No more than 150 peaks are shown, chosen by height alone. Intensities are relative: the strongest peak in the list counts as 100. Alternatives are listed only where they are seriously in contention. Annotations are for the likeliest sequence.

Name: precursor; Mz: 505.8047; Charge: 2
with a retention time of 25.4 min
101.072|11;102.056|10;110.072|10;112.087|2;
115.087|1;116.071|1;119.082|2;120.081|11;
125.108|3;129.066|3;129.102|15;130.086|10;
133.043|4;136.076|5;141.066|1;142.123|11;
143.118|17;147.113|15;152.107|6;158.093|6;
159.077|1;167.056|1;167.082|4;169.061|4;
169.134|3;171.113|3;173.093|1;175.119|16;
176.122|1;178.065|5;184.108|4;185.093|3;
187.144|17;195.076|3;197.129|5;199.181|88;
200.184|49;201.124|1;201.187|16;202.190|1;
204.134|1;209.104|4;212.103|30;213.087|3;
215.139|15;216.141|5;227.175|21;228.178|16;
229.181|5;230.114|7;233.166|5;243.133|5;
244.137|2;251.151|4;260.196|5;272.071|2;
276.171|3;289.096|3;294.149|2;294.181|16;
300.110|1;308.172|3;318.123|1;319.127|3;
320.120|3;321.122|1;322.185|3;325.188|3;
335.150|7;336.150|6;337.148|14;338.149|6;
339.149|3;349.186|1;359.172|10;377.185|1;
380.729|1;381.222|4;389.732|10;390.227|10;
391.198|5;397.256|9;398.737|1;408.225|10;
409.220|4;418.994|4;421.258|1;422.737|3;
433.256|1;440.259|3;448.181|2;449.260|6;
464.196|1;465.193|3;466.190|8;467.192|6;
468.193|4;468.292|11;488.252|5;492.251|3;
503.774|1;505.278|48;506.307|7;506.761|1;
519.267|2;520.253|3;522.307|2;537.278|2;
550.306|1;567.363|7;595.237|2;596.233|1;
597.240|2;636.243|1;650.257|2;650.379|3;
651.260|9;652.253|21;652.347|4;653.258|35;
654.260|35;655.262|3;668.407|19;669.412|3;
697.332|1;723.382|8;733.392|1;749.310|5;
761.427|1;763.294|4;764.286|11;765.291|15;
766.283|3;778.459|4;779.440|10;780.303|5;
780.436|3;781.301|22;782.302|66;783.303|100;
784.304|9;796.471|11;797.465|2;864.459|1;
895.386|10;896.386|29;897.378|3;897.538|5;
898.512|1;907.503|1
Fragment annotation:
147.113	y1+ +K
260.196	y2+ +L
397.256	y3+ +H
468.292	y4+ +A
567.363	y5+ +V
668.407	y6+ +T
796.471	y7+ +Q
398.737	y7++
449.260	y8++ +T
215.139	b2+ +LT
129.102	y1-H2O+
130.086	y1-NH3+
778.459	y7-H2O+
779.440	y7-NH3+
389.732	y7-H2O++
390.227	y7-NH3++
440.259	y8-H2O++
197.129	b2-H2O+
325.188	b3-H2O+
733.392	b7-H2O+
187.144	a2+
101.072	Q immonium
110.072	H immonium
216.141	b2+ M+1
669.412	y6+ M+1
Peptide candidates:
#1 LTQTVAHLK: 99%
Error: +2.8 ppm | Organism: Homo sapiens | Measured neutral mass: 1009.595 Da | Stretches of unproven order: none

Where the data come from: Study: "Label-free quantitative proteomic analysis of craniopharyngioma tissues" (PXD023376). The material is from Homo sapiens. Digestion of the proteins employed trypsin. Run on Q Exactive Plus, fragmented with HCD.